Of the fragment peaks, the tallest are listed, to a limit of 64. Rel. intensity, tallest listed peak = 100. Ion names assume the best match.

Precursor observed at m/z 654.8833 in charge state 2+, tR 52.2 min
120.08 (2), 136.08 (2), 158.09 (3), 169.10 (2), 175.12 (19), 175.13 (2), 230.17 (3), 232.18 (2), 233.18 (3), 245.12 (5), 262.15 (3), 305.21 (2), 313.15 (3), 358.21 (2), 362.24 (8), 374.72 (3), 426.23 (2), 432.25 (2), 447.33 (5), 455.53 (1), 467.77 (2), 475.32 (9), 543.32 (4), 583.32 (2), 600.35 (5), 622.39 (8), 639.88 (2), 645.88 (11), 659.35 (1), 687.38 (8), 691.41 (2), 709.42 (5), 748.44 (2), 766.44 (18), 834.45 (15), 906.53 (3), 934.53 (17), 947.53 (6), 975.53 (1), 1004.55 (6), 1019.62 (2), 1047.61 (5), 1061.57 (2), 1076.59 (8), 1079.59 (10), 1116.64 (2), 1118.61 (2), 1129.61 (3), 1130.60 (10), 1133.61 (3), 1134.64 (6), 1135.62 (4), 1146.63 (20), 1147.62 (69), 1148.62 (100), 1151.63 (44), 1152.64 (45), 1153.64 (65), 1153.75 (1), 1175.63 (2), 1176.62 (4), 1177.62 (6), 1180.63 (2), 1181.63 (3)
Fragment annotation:
y1 175.12
y2 262.15
y5 543.32
y6 600.35
y7 687.38
y8 834.45
y9 947.53
b1 362.24
b2 475.32
b3 622.39
b4 709.42
b5 766.44
b7 934.53
b8 1047.61
b9 1134.64
y1-NH3 158.09
y2-NH3 245.12
y3-NH3 358.21
y6-NH3 583.32
b4-H2O 691.41
b5-H2O 748.44
b9-H2O 1116.64
a2 447.33
a7 906.53
a8 1019.62
precursor-H2O²⁺ 645.88
internal SGPA 313.15
imm F 120.08
whole tag 305.21
Peptide candidates:
#1 (tmtpro)-GIFSGPAISR [99%]
Formula: C53[13C]7H98N14[15N]2O16
Precursor error: -0.1 ppm
Intensity explained: 29%
Bond coverage: 8 of 9
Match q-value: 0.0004
Neutral mass: 1307.752 Da
Peptide ends: one end was not made by the enzyme

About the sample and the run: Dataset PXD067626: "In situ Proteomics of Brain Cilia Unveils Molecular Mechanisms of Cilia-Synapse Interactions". The material is from Mus musculus. Experimental condition: extract: streptavidin-enriched biotinylated proteins; fraction: fraction 11. The peptides result from digestion with trypsin. Fragmentation: HCD.